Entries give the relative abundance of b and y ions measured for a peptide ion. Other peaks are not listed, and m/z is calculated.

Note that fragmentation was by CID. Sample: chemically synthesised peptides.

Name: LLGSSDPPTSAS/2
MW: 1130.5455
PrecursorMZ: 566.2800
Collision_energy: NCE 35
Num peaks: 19
177.0870 2 y2
227.1754 15 b2
264.1190 1 y3
284.1969 3 b3
365.1667 1 y4
371.2289 4 b4
458.2609 4 b5
559.2722 100 y6
573.2878 41 b6
670.3406 3 b7
674.2991 6 y7
761.3312 4 y8
767.3934 4 b8
848.3632 2 y9
868.4411 5 b9
905.3847 27 y10
955.4731 7 b10
1018.4688 1 y11
1026.5103 2 b11

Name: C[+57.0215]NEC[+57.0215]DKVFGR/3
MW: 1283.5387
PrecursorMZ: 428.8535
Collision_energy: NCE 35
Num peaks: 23
175.1190 7 y1
190.1080 7 y3++
232.1404 19 y2
239.6423 11 y4++
275.0808 11 b2
303.6897 22 y5++
361.2032 9 y6++
379.2088 100 y3
404.1234 18 b3
404.1416 18 b6++
441.2185 32 y7++
453.6758 3 b7++
478.2773 34 y4
505.7398 71 y8++
527.2100 4 b8++
555.7208 6 b9++
562.7613 28 y9++
564.1541 12 b4
606.3722 2 y5
679.1810 11 b5
721.3992 1 y6
807.2760 6 b6
881.4298 1 y7

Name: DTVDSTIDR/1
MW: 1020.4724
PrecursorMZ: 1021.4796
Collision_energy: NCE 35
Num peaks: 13
290.1459 1 y2
316.1503 1 b3
403.2299 2 y3
431.1772 3 b4
504.2776 2 y4
518.2093 1 b5
591.3097 100 y5
619.2570 1 b6
706.3366 3 y6
732.3410 1 b7
805.4050 1 y7
847.3680 1 b8
906.4527 86 y8

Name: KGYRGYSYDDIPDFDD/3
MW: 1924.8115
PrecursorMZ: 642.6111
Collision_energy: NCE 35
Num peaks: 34
186.1237 1 b2
249.0717 6 y2
253.1477 1 b4++
349.1870 1 b3
363.1901 1 b6++
396.1401 2 y3
406.7061 1 b7++
488.2378 1 b8++
505.2881 1 b4
511.1671 2 y4
545.7513 2 b9++
562.3096 1 b5
603.2647 9 b10++
608.2198 58 y5
659.8068 100 b11++
708.3331 5 b12++
721.3039 1 y6
725.3729 1 b6
765.8466 22 b13++
789.3232 1 y13++
812.4050 1 b7
836.3309 1 y7
839.3808 56 b14++
870.8549 1 y14++
896.8943 66 b15++
899.3655 2 y15++
951.3578 1 y8
975.4683 1 b8
1090.4952 1 b9
1114.4211 1 y9
1201.4531 1 y10
1205.5222 1 b10
1318.6062 1 b11
1421.5380 1 y12

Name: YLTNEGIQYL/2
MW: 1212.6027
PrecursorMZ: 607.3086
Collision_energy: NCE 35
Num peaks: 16
277.1547 4 b2
295.1652 61 y2
378.2024 16 b3
423.2238 62 y3
492.2453 18 b4
536.3079 23 y4
593.3293 54 y5
621.2878 45 b5
678.3093 11 b6
722.3719 18 y6
791.3934 75 b7
836.4149 34 y7
919.4520 100 b8
937.4625 5 y8
1050.5466 1 y9
1082.5153 43 b9

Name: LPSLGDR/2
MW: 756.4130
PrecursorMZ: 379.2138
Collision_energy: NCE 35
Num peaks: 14
175.1190 3 y1
211.1441 18 b2
230.6293 1 y4++
274.1454 3 y5++
290.1459 1 y2
298.1761 4 b3
322.6718 100 y6++
347.1674 14 y3
411.2602 2 b4
460.2514 5 y4
468.2816 1 b5
547.2834 41 y5
583.3086 3 b6
644.3362 15 y6

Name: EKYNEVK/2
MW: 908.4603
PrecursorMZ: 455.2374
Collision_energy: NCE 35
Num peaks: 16
147.1128 43 y1
245.1370 19 y4++
246.1812 94 y2
258.1448 6 b2
268.1292 7 b4++
332.6505 16 b5++
375.2238 28 y3
382.1847 17 b6++
390.7162 100 y6++
421.2082 33 b3
489.2667 24 y4
535.2511 20 b4
652.3301 100 y5
664.2937 86 b5
763.3621 19 b6
780.4250 4 y6

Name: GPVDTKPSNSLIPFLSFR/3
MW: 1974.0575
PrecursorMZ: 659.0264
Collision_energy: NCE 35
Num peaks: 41
205.1133 1 y3++
254.1499 1 b3
322.1874 1 y2
335.1896 1 y5++
348.1898 1 b7++
369.1768 2 b4
409.2194 4 y3
440.2580 5 y7++
448.7273 1 b9++
470.2245 14 b5
492.2433 1 b10++
522.3035 7 y4
540.3160 8 y9++
548.7853 10 b11++
597.3375 10 y10++
598.3195 17 b6
605.3273 16 b12++
669.3719 5 y5
689.3799 1 y12++
695.3723 1 b7
727.3879 1 b14++
753.4274 1 y13++
766.4246 100 y6
782.4043 1 b8
783.9299 1 b15++
803.9512 1 y14++
827.4460 2 b16++
861.4647 6 y15++
879.5087 9 y7
896.4472 1 b9
900.9802 1 b17++
910.9989 1 y16++
959.5253 1 y17++
983.4792 1 b10
992.5928 1 y8
1079.6248 1 y9
1096.5634 7 b11
1193.6677 1 y10
1209.6473 14 b12
1280.6997 1 y11
1377.7526 1 y12

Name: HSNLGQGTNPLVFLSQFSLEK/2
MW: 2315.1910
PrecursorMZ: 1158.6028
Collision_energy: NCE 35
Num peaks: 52
339.1411 1 b3
389.2395 1 y3
452.2252 6 b4
476.2715 5 y4
503.7387 1 b10++
509.2467 3 b5
560.2807 2 b11++
599.3293 1 y10++
609.8149 2 b12++
623.3399 11 y5
637.3052 10 b6
655.8714 1 y11++
683.3491 2 b13++
694.3267 4 b7
704.3978 1 y12++
751.3985 7 y6
761.4192 2 y13++
783.4072 2 b15++
795.3744 8 b8
838.4305 30 y7
840.4538 2 y15++
847.4365 1 b16++
904.4831 4 y16++
909.4173 37 b9
920.9706 5 b17++
932.9938 5 y17++
951.5146 27 y8
964.4867 2 b18++
989.5358 2 y18++
1006.4701 3 b10
1021.0287 1 b19++
1046.5573 5 y19++
1085.5500 8 b20++
1090.0734 8 y20++
1098.5830 100 y9
1119.5542 23 b11
1197.6514 21 y10
1218.6226 74 b12
1310.7355 4 y11
1365.6909 21 b13
1407.7882 63 y12
1478.7750 28 b14
1521.8312 18 y13
1565.8070 7 b15
1622.8788 8 y14
1679.9003 29 y15
1693.8656 9 b16
1807.9589 5 y16
1840.9341 9 b17
1864.9803 14 y17
1927.9661 3 b18
1978.0645 8 y18

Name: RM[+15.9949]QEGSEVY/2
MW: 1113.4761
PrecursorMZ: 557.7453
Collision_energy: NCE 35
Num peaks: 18
182.0812 10 y1
281.1261 8 b4++
281.1496 8 y2
304.1438 1 b2
309.6368 1 b5++
353.1529 1 b6++
410.1922 1 y3
417.6742 14 b7++
432.2024 2 b3
467.2084 100 b8++
497.2242 2 y4
561.2449 1 b4
618.2664 2 b5
683.2883 1 y6
705.2985 3 b6
811.3469 1 y7
834.3411 33 b7
933.4095 36 b8

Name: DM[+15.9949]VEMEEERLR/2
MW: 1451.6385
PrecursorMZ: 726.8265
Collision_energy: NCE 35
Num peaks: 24
263.0696 2 b2
288.2030 6 y2
351.6983 2 y5++
362.1380 1 b3
416.2196 1 y6++
444.3041 12 y3
481.7398 16 y7++
491.1806 1 b4
546.2611 3 y8++
573.3467 12 y4
583.2286 5 b9++
595.7953 6 y9++
622.2211 7 b5
669.3130 100 y10++
702.3893 9 y5
751.2637 2 b6
831.4319 3 y6
880.3063 3 b7
962.4724 3 y7
1009.3489 3 b8
1091.5150 1 y8
1165.4500 4 b9
1190.5834 1 y9
1278.5341 6 b10

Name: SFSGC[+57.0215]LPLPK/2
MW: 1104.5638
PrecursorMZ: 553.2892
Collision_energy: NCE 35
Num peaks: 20
235.1077 23 b2
244.1656 18 y2
284.1969 1 y5++
322.1397 7 b3
357.2496 2 y3
364.2122 1 y6++
379.1612 1 b4
436.2390 21 y8++
454.3024 23 y4
509.7731 3 y9++
539.1918 4 b5
567.3865 9 y5
652.2759 10 b6
727.4171 7 y6
749.3287 2 b7
784.4386 20 y7
862.4128 30 b8
871.4706 100 y8
959.4655 2 b9
1018.5390 1 y9

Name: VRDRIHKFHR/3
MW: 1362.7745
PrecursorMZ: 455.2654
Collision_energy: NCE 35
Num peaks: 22
175.1190 22 y1
230.1268 1 y3++
256.1768 3 b2
264.1561 6 b4++
294.1743 3 y4++
312.1779 3 y2
320.6981 2 b5++
362.7037 3 y5++
371.2037 8 b3
389.2275 5 b6++
419.2458 3 y6++
459.2463 5 y3
497.2963 16 y7++
526.8093 6 b8++
554.8098 29 y8++
587.3412 28 y4
595.3387 100 b9++
640.3889 1 b5
724.4001 3 y5
777.4478 1 b6
837.4842 2 y6
905.5428 1 b7

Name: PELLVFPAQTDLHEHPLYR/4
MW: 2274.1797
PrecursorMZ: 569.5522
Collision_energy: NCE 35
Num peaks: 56
175.1190 1 y1
226.1368 1 y3++
227.1026 4 b2
229.1309 1 y5+++
272.1451 1 y6+++
274.6632 2 y4++
317.8314 1 y7+++
338.1823 1 y2
340.1867 4 b3
343.1927 1 y5++
355.5261 1 y8+++
393.8683 1 y9+++
407.7140 1 y6++
427.5509 2 y10+++
451.2664 1 y3
453.2708 5 b4
470.2371 5 y11+++
476.2434 2 y7++
493.9161 1 y12+++
526.2671 100 y13+++
532.7855 6 y8++
548.3191 5 y4
552.3392 24 b5
575.2899 3 y14+++
576.6299 1 b15+++
590.2989 4 y9++
608.3127 3 y15+++
608.9808 2 b16+++
640.8228 15 y10++
646.0074 4 y16+++
683.7021 8 y17+++
685.3780 2 y5
699.4076 34 b6
701.0300 2 b18+++
704.8521 29 y11++
726.7162 1 y18+++
731.3904 4 b13++
740.3706 19 y12++
788.8970 25 y13++
796.4603 1 b7
814.4206 1 y6
862.4312 5 y14++
864.4412 3 b15++
867.4974 3 b8
911.9654 4 y15++
912.9676 1 b16++
951.4796 1 y7
968.5074 1 y16++
969.5096 1 b17++
995.5560 1 b9
1064.5636 1 y8
1096.6038 1 b10
1179.5906 1 y9
1211.6306 1 b11
1280.6382 1 y10
1324.7147 1 b12